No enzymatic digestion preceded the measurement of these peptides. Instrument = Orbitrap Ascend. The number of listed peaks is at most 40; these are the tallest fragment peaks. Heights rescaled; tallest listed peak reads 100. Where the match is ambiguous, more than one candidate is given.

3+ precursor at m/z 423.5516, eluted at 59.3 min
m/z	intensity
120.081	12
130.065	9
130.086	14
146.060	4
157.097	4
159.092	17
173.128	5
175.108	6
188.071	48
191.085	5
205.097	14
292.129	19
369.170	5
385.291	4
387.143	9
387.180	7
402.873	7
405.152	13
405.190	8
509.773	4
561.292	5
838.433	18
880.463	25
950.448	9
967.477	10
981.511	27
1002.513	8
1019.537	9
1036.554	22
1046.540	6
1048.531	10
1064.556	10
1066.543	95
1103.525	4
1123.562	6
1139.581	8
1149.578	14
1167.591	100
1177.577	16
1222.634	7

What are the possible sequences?
TTVERRFSSW [99%]

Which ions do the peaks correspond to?
1167.59 [y9] | 1066.54 [y8] | 1036.55 [a9] | 292.13 [y2] | 838.43 [y6] | 159.09 [W immonium] | 1149.58 [y9-H2O] | 205.10 [y1] | 120.08 [F immonium] | 1064.56 [b9] | 967.48 [y7] | 1048.53 [y8-H2O] | 950.45 [y7-NH3] | 1046.54 [b9-H2O] | 175.11 [a2]